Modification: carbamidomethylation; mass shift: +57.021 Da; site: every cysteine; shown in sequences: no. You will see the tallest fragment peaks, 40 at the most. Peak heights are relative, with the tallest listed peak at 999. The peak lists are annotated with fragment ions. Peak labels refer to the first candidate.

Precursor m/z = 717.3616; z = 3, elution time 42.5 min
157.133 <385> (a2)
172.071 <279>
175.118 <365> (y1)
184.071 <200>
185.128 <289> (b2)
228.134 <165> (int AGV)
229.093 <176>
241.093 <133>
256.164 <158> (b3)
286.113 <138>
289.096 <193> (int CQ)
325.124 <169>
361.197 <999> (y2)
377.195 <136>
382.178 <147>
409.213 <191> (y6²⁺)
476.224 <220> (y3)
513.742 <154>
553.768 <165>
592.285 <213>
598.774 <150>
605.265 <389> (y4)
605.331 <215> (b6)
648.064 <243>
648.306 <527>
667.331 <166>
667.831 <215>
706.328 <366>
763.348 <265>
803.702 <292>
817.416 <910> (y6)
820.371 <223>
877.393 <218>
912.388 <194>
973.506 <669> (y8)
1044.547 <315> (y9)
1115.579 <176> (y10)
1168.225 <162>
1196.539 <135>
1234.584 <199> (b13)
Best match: ALASYVAACQAAGVVIEDWR
How sure: 99%
Modifications: only the fixed ones
Mass error: +0.2 ppm
Matched intensity: 54%
Bond coverage: 12 of 19
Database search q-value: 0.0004

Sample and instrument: Protein digestion was performed with trypsin. The fragments were produced by HCD.